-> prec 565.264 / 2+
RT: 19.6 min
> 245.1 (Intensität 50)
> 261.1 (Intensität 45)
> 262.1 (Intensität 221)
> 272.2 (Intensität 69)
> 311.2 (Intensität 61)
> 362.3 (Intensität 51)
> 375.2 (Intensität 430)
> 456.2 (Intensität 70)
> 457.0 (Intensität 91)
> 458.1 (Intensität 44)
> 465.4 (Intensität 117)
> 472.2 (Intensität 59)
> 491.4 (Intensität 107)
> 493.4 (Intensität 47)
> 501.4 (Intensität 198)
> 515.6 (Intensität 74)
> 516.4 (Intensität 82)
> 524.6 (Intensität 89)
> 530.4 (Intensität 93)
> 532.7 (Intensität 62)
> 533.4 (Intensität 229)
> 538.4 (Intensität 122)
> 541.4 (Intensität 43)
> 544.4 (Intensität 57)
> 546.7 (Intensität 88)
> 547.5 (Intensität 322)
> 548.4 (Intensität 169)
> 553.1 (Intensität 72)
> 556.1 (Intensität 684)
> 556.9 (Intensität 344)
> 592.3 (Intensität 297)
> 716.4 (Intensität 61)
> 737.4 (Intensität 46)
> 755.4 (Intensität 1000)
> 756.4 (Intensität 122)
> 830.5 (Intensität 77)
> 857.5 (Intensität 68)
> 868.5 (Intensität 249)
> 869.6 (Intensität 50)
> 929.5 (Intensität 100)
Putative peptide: M(+15.99)NIYTETNK
How sure: confident, 99%
Alternative assignments: none close
PTMs: oxidation on M1
Elemental formula: C47H76N12O18S
Theoretical neutral mass: 1128.5121 Da
Explained intensity: 55%
Cleavages seen: 6 of 8
Residues the ladder does not order: M1-N2, N8-K9
Annotation: b2-NH3 (245.1) | y2 (261.1) | b2 (262.1) | y3 (362.3) | b3 (375.2) | y4 (491.4) | b4 (538.4) | p-H2O++ (556.1) | y5 (592.3) | y6-H2O (737.4) | y6 (755.4) | y6 iso1 (756.4) | y7 (868.5)

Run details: Filter protein extraction (SDS, sonication, TCA precipitation), SDS-PAGE with ten gel slices per lane, in-gel trypsin digestion; C18 nanoLC (82 min gradient) on LTQ Orbitrap Elite, CID top 20 DDA. Recorded for this sample: organism: groundwater microbial community; material: filtered groundwater biomass; setting: high-CO2 cold-water geyser groundwater; extract: SDS protein extract, in-gel tryptic digest. The peptides result from digestion with trypsin. Spectra from LTQ Orbitrap Elite, fragmentation method CID. Fragment tolerance: 0.5 m/z.